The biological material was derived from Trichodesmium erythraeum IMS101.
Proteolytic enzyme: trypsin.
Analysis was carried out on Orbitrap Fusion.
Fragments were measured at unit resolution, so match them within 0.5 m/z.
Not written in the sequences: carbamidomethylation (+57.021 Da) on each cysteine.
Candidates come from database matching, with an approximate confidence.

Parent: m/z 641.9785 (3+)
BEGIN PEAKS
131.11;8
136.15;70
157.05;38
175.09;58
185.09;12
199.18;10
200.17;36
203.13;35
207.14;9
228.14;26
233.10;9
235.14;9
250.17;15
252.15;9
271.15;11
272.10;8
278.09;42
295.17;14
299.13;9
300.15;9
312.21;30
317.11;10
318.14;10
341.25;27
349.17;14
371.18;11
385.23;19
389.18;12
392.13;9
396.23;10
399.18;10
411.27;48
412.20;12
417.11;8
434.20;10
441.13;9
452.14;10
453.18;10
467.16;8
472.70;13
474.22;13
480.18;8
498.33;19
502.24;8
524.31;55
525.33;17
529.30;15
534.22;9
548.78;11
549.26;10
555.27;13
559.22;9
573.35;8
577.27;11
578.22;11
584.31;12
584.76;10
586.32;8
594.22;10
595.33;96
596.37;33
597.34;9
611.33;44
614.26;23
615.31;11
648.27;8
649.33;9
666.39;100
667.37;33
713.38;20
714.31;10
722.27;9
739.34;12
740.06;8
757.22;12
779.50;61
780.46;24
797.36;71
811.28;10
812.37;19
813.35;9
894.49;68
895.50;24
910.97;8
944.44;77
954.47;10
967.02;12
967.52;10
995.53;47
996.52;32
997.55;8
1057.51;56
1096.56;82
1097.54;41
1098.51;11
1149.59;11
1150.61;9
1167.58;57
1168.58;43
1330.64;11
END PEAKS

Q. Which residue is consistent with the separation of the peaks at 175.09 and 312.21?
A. The interval measures 137.12 and matches histidine (H), residue mass 137.06.

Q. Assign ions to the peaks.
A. 175.09 (y1 +R), 312.21 (y2 +H), 411.27 (y3 +V), 524.31 (y4 +L), 595.33 (y5 +A), 666.39 (y6 +A), 779.50 (y7 +L), 894.49 (y8 +D), 995.53 (y9 +T), 498.33 (y9²⁺), 1096.56 (y10 +T), 548.78 (y10²⁺), 1167.58 (y11 +A), 584.31 (y11²⁺), 1330.64 (y12 +Y), 203.13 (b2 +SD), 317.11 (b4 +GG), 480.18 (b5 +Y), 594.22 (b6 +N), 757.22 (b7 +Y), 573.35 (b11²⁺), 157.05 (y1-H2O), 295.17 (y2-NH3), 649.33 (y6-NH3), 811.28 (b8-NH3), 452.14 (a5), 136.15 (immonium Y), 412.20 (y3 isotope), 525.33 (y4 isotope), 596.37 (y5 isotope), 667.37 (y6 isotope), 780.46 (y7 isotope), 895.50 (y8 isotope), 996.52 (y9 isotope), 1097.54 (y10 isotope), 1168.58 (y11 isotope)

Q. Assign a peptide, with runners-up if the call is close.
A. SDGGYNYATTDLAALVHR
Match confidence: firm
Could also be: n/a

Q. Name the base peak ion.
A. That's y6 at m/z 666.39, in other words the last 6 residues (AALVHR), charge 1+.

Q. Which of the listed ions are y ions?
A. y1, y2, y3, y4, y5, y6, y7, y8, y9, y10, y11 and y12.